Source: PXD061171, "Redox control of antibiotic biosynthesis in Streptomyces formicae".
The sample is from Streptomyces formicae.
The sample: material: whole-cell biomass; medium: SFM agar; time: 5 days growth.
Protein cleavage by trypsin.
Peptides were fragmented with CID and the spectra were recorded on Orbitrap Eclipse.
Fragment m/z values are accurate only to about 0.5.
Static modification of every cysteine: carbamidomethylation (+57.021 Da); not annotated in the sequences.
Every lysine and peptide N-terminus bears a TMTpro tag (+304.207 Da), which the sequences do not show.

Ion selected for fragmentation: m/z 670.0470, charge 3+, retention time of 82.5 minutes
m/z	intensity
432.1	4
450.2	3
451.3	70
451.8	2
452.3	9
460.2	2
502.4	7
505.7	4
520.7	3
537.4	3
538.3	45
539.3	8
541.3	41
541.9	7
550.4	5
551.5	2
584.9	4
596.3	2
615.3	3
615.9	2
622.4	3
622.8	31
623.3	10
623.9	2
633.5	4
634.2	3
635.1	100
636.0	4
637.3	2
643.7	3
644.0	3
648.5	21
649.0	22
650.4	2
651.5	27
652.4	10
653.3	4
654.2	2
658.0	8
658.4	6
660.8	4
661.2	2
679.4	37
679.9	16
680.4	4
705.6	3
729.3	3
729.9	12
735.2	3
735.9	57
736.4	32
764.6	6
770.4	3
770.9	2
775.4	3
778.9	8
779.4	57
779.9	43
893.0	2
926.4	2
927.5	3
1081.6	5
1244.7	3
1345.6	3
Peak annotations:
451.3,y1 +K
538.3,y2 +S
651.5,y3 +L
764.6,y4 +I
927.5,y5 +Y
505.7,b6++
1081.6,b7 +A
541.3,b7++
1244.7,b8 +Y
622.8,b8++
679.4,b9++ +I
735.9,b10++ +L
779.4,b11++ +S
633.5,y3-H2O
539.3,y2 isotope
652.4,y3 isotope
Best hit: TEFEAQAYILSK [fairly high]
Modifications: only the fixed ones
Theoretical neutral mass: 2007.1174 Da
Precursor error: +0.9 ppm
Bonds covered: 6 of 11
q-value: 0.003
Protein's organism: Streptomyces formicae
Observed mass: 2007.119 Da
Order not fixed by the main ion series: T1-Q6